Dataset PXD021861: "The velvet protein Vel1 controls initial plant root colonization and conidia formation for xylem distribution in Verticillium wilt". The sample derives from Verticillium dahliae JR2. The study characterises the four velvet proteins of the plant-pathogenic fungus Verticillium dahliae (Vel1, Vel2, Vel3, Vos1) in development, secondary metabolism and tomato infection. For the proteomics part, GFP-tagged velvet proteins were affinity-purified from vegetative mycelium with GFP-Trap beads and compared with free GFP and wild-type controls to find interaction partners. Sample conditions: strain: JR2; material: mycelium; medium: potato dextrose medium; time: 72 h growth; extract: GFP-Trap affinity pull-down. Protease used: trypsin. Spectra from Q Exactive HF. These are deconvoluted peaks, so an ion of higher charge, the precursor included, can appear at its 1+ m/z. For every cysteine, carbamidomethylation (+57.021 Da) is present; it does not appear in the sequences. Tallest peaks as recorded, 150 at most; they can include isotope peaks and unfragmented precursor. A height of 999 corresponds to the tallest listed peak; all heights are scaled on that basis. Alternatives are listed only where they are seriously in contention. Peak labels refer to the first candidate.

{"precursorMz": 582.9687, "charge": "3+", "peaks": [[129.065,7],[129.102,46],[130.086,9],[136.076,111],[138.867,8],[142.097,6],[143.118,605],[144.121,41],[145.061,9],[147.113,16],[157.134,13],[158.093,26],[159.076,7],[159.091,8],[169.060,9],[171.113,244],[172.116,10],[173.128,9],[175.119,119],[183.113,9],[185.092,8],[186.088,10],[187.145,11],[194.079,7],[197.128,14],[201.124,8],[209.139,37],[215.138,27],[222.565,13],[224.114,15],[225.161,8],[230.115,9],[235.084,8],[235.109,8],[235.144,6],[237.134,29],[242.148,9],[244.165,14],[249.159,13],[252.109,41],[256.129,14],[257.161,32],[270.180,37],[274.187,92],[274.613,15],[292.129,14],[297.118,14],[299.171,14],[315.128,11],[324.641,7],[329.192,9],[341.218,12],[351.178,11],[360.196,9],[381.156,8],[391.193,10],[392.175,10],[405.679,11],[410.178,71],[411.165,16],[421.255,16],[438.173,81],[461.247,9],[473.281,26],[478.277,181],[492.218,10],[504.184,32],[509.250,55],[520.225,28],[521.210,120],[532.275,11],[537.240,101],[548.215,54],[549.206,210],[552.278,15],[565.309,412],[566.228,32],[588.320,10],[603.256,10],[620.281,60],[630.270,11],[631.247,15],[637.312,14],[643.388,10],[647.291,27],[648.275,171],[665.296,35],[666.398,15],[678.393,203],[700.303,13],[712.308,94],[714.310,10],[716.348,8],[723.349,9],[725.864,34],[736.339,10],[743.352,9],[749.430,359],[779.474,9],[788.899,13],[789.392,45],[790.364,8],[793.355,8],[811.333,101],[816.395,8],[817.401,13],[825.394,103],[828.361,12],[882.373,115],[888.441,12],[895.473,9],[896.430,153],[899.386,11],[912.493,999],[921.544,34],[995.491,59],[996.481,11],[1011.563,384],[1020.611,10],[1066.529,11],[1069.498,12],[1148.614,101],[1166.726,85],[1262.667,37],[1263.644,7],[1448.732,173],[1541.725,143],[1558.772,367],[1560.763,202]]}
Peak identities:
175.12  y1
274.19  y2
421.26  y3
478.28  y4
565.31  y5
678.39  y6
749.43  y7
912.49  y8
1011.56  y9
1148.61  y10
1262.67  y11
1448.73  y13
788.90  y14++
171.11  b2
299.17  b3
736.34  b7
1069.50  b10
158.09  y1-NH3
257.16  y2-NH3
461.25  y4-NH3
895.47  y8-NH3
716.35  y13-NH3++
1558.77  y14-H2O
817.40  b8-H2O
143.12  a2
145.06  internal-SG
173.13  internal-LS-CO
183.11  internal-LS-H2O
186.09  internal-QG
201.12  internal-LS
209.14  internal-HV-CO
224.11  internal-NH-CO
235.11  internal-YA
237.13  internal-HV
252.11  internal-NH
292.13  internal-SGF
297.12  internal-QGE-H2O
315.13  internal-QGE
351.18  internal-NHV
438.17  internal-GENH
136.08  Imm-Y
144.12  a2 M+1
172.12  b2 M+1
Sequence: AVQGENHVYALSGFVR
Confidence: firm
Lower-ranked matches: nothing close
Modifications: none
Elemental formula: C78H119N23O23
Calculated mass: 1745.8849 Da
Error: -0.4 ppm
Intensity explained: 63%
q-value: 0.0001
Observed mass: 1745.884 Da